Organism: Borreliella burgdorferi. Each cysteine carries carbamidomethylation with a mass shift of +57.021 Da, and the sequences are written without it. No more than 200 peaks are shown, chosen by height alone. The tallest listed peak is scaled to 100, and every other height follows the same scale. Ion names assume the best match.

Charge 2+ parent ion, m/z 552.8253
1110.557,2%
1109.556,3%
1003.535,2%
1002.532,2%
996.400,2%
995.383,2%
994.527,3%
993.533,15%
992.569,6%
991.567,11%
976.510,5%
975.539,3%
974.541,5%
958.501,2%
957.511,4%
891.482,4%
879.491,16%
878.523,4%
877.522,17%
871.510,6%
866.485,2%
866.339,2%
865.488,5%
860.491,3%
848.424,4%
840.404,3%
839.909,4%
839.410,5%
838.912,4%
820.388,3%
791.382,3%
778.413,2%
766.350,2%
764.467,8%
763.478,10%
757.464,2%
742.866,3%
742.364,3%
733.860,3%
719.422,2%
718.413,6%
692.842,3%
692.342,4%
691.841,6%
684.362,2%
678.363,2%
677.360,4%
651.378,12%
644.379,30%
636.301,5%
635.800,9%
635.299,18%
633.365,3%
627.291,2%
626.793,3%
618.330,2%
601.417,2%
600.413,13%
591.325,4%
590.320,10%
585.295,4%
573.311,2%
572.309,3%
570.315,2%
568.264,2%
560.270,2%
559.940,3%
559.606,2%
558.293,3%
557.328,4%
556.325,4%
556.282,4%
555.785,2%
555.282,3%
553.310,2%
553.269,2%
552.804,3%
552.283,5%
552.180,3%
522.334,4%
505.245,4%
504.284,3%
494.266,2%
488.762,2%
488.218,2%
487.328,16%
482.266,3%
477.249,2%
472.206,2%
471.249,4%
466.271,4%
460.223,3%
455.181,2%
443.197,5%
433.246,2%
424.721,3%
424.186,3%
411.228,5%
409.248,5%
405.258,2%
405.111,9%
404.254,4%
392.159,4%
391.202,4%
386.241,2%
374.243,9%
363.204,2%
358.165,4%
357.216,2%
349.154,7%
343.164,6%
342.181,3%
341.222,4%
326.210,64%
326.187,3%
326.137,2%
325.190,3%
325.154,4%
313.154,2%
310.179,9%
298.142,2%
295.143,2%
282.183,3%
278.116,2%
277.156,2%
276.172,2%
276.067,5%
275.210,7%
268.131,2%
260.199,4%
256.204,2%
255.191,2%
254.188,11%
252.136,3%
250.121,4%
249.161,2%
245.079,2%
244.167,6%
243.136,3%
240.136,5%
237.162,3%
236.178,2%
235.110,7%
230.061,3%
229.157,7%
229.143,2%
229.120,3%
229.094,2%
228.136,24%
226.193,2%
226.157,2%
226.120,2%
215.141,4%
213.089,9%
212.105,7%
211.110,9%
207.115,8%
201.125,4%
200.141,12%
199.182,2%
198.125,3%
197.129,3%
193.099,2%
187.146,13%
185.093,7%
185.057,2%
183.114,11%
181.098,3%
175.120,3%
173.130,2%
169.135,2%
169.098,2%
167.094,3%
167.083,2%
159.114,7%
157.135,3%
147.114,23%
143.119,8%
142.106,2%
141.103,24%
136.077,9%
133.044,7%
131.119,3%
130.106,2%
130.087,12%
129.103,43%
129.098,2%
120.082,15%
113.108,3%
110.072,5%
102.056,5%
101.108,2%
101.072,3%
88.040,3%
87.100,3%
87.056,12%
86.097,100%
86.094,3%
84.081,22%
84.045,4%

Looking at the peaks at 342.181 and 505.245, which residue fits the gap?
They sit 163.064 apart, and that matches tyrosine (Y) (residue mass 163.063).

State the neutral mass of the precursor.
With 1.00728 as the proton mass, (m/z − 1.00728) × 2 = 1103.636 Da.

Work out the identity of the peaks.
84.081 K-NH3 immonium, 86.097 L/I immonium, 87.056 N immonium, 87.100 L/I immonium iso1, 101.108 K immonium, 129.103 y1-H2O, 130.087 y1-NH3, 130.106 y1-H2O iso1, 136.077 Y immonium, 147.114 y1, 244.167 y4++, 341.222 int LLN, 342.181 b2, 357.216 y3-NH3, 374.243 y3, 477.249 a3, 487.328 y4, 505.245 b3, 600.413 y5, 601.417 y5 iso1, 618.330 b4, 763.478 y6

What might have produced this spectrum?
[Acetyl]-WIYILLNK
Probability correct: 98%
Runners-up: none in contention